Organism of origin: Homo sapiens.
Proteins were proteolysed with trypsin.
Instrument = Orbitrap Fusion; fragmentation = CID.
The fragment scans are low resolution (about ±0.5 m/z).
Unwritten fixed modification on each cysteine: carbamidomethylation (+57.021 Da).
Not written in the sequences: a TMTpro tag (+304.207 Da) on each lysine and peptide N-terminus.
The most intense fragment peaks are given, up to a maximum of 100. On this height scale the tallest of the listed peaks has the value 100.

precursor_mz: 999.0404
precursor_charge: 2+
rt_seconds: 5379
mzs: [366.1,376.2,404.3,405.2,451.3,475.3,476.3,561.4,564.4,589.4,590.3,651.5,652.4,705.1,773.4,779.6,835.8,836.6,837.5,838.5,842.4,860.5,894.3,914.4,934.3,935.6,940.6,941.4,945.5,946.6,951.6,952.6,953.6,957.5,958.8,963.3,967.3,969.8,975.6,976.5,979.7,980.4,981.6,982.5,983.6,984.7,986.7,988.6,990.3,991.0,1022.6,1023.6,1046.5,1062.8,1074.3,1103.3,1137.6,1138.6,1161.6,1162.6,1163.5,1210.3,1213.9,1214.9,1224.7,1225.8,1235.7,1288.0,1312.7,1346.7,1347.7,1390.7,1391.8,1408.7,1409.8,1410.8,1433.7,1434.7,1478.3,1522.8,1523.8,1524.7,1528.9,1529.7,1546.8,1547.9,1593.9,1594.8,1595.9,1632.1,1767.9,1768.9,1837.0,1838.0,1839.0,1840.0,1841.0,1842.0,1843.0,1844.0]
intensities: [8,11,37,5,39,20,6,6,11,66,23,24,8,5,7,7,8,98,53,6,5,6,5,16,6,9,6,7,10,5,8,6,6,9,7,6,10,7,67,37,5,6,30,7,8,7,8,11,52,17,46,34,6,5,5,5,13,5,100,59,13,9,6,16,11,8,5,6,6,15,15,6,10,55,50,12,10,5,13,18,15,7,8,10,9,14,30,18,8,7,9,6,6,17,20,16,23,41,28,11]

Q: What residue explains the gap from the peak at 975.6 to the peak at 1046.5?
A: The gap is 70.9, which matches alanine (A), residue mass 71.0.

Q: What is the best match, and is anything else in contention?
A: VANPSSDADGQSLK (confidence 99%)

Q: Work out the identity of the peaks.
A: 376.2 [a1]; 404.3 [b1]; 405.2 [b1+i]; 451.3 [y1]; 475.3 [b2]; 476.3 [b2+i]; 561.4 [a3]; 564.4 [y2]; 589.4 [b3]; 590.3 [b3+i]; 651.5 [y3]; 652.4 [y3+i]; 705.1 [y11²⁺]; 773.4 [b5]; 779.6 [y4]; 836.6 [y5]; 837.5 [y5+i]; 842.4 [b6-H2O]; 860.5 [b6]; 951.6 [y6]; 952.6 [y6+i]; 957.5 [b7-H2O]; 975.6 [b7]; 976.5 [b7+i]; 990.3 [parent-H2O²⁺]; 1022.6 [y7]; 1023.6 [y7+i]; 1046.5 [b8]; 1137.6 [y8]; 1138.6 [y8+i]; 1161.6 [b9]; 1162.6 [b9+i]; 1224.7 [y9]; 1225.8 [y9+i]; 1346.7 [b11]; 1347.7 [b11+i]; 1390.7 [y11-H2O]; 1391.8 [y11-NH3]; 1408.7 [y11]; 1409.8 [y11+i]; 1433.7 [b12]; 1434.7 [b12+i]; 1522.8 [y12]; 1523.8 [y12+i]; 1528.9 [b13-H2O]; 1529.7 [b13-NH3]; 1546.8 [b13]; 1593.9 [y13]; 1594.8 [y13+i]

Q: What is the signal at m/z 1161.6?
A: For m/z 1161.6, the assignment is b9: the first 9 residues (VANPSSDAD), charge 1+.

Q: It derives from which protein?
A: MAX gene-associated protein (MGA, Q8IWI9), residues 2996 to 3009.

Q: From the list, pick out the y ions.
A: y1, y2, y3, y4, y5, y6, y7, y8, y9, y11, y12 and y13.

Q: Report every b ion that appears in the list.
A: b1, b2, b3, b5, b6, b7, b8, b9, b11, b12 and b13.